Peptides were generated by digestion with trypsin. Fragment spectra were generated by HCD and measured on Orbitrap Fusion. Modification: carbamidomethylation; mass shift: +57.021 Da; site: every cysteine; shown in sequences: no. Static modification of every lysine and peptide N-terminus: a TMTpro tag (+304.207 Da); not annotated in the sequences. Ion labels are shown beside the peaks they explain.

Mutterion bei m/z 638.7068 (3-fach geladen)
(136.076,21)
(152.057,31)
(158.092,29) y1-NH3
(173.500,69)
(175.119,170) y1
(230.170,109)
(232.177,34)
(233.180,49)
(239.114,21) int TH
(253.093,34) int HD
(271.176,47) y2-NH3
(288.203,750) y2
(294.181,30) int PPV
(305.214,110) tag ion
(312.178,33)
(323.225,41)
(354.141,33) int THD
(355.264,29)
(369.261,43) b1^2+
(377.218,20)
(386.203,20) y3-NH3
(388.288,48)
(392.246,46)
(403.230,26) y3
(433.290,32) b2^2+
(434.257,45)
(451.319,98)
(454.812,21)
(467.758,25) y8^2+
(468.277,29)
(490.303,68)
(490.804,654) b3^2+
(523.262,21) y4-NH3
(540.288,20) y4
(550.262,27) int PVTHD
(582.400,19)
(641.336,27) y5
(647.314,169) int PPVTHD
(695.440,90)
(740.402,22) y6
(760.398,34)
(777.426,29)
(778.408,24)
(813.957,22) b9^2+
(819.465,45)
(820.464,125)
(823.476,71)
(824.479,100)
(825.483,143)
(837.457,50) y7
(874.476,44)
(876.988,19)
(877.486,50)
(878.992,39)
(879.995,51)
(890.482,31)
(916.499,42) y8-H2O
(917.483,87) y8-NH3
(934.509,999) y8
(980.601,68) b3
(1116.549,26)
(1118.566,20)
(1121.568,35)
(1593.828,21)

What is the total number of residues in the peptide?
Residue count: 11.

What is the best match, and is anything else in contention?
KQDPPVTHDLR [almost certain]

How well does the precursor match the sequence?
Calculation gives m/z 638.7066, hence an error of +0.3 ppm.